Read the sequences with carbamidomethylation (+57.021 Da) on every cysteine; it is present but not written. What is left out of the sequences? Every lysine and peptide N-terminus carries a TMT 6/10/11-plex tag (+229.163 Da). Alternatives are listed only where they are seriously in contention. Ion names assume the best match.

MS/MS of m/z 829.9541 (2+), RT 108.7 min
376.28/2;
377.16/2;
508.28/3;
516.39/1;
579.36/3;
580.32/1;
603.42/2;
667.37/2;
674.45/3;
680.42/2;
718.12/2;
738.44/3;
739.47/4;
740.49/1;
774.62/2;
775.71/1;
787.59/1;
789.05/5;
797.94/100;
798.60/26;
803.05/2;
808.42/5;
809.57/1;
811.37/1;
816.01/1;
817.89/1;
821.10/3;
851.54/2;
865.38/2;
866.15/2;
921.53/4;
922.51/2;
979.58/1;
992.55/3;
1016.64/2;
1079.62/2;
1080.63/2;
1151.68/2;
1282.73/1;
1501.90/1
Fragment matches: 376.28 = y1, 667.37 = y4, 738.44 = y5, 1080.63 = y8, 508.28 = b2, 579.36 = b3, 808.42 = b5, 921.53 = b6, 992.55 = b7, 1079.62 = b8, 821.10 = precursor-H2O(2+), 809.57 = b5 iso1, 922.51 = b6 iso1
Assignment: FMATQIASGM[Oxidation]K (confidence 0.99)
PTMs: oxidation on M10
Chemical formula: C67[13C]8H125N15[15N]2O20S2
Precursor mass error: -0.1 ppm
Intensity explained: 17%
Bond coverage: 7 of 10
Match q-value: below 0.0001
Organism: Homo sapiens

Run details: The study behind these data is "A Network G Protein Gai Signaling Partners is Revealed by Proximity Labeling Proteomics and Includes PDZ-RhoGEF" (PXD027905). This sample is of Homo sapiens origin. The proteins had been digested by trypsin. Instrument: Orbitrap Fusion; fragmentation: CID. Fragments were measured at unit resolution, so match them within 0.5 m/z.